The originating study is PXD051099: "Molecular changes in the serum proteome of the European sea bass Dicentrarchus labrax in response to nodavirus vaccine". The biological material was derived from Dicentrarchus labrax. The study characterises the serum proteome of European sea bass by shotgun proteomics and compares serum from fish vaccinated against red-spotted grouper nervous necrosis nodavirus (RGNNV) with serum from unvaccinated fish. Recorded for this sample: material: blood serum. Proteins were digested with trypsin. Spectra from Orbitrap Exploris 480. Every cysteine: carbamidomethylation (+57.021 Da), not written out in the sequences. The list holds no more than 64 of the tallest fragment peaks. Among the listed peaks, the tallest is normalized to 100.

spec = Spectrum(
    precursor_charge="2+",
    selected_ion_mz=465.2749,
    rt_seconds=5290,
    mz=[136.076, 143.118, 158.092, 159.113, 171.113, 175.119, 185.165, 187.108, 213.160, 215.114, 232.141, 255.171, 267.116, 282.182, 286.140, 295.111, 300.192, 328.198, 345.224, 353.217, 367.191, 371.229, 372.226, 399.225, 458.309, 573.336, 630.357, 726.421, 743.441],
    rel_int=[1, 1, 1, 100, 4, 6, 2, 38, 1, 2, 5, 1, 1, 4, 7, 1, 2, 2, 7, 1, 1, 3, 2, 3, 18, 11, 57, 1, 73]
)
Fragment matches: 175.12 = y1; 232.14 = y2; 345.22 = y3; 458.31 = y4; 573.34 = y5; 630.36 = y6; 743.44 = y7; 372.23 = y7 2+; 187.11 = b2; 300.19 = b3; 158.09 = y1-NH3; 215.11 = y2-NH3; 328.20 = y3-NH3; 726.42 = y7-NH3; 282.18 = b3-H2O; 159.11 = a2; 143.12 = LG-CO internal; 171.11 = LG internal; 185.17 = VL-CO internal; 213.16 = VL internal; 286.14 = LGD internal; 399.23 = LGDI internal
Proposed peptide: SVLGDILGR (confident)
Formula: C40H72N12O13; Calculated monoisotopic mass: 928.5342 Da; Backbone bonds with an ion: 7 of 8; Peptide ends: one end was not made by the enzyme; Order not fixed by the main ion series: S1-V2